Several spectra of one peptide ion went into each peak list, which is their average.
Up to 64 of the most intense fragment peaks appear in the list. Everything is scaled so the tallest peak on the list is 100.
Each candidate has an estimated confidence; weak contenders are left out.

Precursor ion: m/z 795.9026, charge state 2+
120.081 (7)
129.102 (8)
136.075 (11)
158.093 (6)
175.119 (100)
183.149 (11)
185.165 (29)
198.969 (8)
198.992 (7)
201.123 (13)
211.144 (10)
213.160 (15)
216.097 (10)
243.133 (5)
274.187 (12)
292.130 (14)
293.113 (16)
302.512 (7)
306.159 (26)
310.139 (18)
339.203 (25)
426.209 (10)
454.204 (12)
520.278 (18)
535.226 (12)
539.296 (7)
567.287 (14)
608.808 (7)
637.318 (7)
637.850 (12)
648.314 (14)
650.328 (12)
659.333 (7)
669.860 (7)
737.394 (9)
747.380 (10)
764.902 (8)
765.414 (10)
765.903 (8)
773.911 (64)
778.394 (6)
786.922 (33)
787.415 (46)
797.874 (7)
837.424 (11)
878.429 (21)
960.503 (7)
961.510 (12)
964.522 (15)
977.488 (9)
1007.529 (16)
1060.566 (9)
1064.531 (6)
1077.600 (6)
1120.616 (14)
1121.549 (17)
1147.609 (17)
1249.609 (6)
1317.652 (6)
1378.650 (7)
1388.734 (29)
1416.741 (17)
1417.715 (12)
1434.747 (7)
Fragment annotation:
m/z 175.119: y1 +R
m/z 306.159: y2 +M
m/z 535.226: y5 +GGD
m/z 648.314: y6 +L
m/z 747.380: y7 +V
m/z 878.429: y8 +M
m/z 977.488: y9 +V
m/z 1064.531: y10 +S
m/z 1121.549: y11 +G
m/z 1249.609: y12 +Q
m/z 1378.650: y13 +E
m/z 213.160: b2 +VI
m/z 158.093: y1-NH3
m/z 185.165: a2
Candidates:
1) VIEQGSVMVLGGDMR (99%)
Calculated mass: 1589.7905 Da
Matched intensity: 30%
Residues the ladder does not order: V1-I2, G11-D13

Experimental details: The sample was prepared from Escherichia coli. The fragmentation method was HCD.